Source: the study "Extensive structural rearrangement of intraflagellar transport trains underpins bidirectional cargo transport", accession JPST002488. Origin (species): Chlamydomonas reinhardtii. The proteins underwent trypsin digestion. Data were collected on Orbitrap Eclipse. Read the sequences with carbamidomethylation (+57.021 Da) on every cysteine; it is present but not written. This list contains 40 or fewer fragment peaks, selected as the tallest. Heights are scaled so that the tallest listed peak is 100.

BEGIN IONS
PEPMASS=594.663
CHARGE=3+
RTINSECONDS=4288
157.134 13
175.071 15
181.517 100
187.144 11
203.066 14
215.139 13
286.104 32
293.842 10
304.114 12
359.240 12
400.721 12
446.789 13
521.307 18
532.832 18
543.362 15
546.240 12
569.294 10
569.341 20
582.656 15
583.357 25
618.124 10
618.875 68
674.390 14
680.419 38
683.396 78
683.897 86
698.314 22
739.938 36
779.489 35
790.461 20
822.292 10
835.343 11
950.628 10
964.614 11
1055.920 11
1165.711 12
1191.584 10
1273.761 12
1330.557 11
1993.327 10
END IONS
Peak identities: 359.240 y3; 543.362 y5; 680.419 y6; 779.489 y7; 446.789 y8^2; 532.832 y10^2; 1165.711 y11; 583.357 y11^2; 618.875 y12^2; 683.396 y13^2; 739.938 y14^2; 790.461 y15^2; 203.066 b2; 304.114 b3; 546.240 b5; 674.390 y13-18^2; 286.104 b3-18; 175.071 a2; 187.144 internal TL-28; 215.139 internal TL; 683.897 y13^2 isotope
Top hit: DSTLEATTALVHAIAIR (almost certain, 99%)
PTMs: none; Bond coverage: 11 of 16; Protein: Uncharacterized protein (CHLRE_06g295650v5, A0A2K3DQL4); Organism: Chlamydomonas reinhardtii; Observed mass: 1780.967 Da; Residues the ladder does not order: D1-S2, T8-A9, A13-I14, A15-R17